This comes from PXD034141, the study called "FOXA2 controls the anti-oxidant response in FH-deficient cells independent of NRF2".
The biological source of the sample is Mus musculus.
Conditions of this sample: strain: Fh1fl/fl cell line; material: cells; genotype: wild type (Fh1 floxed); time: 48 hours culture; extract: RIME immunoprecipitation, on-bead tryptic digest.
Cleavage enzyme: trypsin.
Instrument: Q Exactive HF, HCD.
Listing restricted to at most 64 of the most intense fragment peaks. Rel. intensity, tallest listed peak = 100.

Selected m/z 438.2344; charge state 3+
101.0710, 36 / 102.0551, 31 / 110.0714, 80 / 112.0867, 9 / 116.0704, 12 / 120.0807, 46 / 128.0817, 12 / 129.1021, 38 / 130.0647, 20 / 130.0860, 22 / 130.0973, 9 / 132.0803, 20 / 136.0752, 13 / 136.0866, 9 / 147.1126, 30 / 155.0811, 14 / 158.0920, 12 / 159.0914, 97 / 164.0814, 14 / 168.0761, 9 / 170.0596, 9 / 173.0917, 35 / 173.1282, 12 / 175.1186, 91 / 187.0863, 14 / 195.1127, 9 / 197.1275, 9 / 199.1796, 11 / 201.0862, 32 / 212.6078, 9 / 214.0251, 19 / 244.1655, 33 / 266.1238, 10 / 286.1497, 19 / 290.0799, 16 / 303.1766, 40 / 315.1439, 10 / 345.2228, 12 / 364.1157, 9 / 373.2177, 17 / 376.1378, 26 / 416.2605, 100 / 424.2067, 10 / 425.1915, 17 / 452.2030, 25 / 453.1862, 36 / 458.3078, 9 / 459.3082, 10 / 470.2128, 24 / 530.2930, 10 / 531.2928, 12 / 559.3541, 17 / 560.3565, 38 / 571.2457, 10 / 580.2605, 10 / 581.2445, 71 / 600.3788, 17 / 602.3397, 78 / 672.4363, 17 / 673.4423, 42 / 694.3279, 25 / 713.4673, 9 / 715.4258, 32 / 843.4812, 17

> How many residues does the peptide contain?
A total of 10 residues.

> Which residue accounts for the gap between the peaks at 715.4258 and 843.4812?
The interval measures 128.0554 and matches glutamine (Q), residue mass 128.0586.

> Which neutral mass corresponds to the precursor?
1311.681 Da, from (m/z − 1.00728) × 3.

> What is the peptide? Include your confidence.
QGFHQLWLQR 0.99

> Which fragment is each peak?
a1 101.0710; Imm-H 110.0714; Imm-R-17 112.0867; Imm-F 120.0807; a2 158.0920; Imm-W 159.0914; b2-18 168.0761; y1 175.1186; int(HQ) 266.1238; y2-17 286.1497; y2 303.1766; b3-18 315.1439; y3 416.2605; b4-18 452.2030; b4-17 453.1862; b4 470.2128; b5-18 580.2605; b5-17 581.2445; y4 602.3397; b6-17 694.3279; y5 715.4258; y6 843.4812
Apparently also in the isolation window: AELTLGLR (2+, m/z 436.76): b2 201.0862; y3 345.2228; y4 458.3078; y5 559.3541; y6 672.4363